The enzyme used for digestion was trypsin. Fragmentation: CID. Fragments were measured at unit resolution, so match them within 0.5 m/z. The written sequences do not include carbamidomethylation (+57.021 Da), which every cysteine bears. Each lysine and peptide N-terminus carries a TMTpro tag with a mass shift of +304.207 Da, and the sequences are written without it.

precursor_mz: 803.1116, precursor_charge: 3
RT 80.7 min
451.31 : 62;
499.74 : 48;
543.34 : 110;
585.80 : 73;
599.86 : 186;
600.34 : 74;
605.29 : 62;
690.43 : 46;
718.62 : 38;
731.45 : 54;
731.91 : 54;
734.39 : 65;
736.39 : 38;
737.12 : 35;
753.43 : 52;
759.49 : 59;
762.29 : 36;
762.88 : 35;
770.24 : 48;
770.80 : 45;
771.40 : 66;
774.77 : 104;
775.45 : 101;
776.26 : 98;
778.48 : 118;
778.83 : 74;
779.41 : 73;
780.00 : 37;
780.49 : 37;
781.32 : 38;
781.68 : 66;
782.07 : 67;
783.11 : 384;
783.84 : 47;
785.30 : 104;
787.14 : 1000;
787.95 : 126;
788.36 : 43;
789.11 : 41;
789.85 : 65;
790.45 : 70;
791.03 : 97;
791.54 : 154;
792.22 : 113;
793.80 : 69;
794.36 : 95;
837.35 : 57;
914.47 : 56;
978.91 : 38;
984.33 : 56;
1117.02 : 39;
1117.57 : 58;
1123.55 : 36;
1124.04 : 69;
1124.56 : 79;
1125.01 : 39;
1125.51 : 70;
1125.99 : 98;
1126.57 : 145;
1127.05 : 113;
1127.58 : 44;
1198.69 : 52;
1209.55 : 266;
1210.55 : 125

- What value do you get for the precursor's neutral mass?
  Take the m/z, subtract 1.00728, multiply what remains by 3, and you get 2406.313 Da.

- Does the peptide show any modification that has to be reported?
  No.

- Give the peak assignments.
  734.39  y6
984.33  y8 +YS
1209.55  y10 +PQ
605.29  y10++
543.34  b4++
1198.69  b5 +L
599.86  b5++
794.36  b8++ +PQY
785.30  b8-H2O++ or b8-NH3++
1210.55  y10 M+1

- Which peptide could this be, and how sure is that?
  KFNSLPQYSPVTFDR - very high

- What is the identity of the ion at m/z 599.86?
  m/z 599.86 represents b5++, namely the first 5 residues (KFNSL), charge 2+.

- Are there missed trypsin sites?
  1, on the C-terminal side of K1.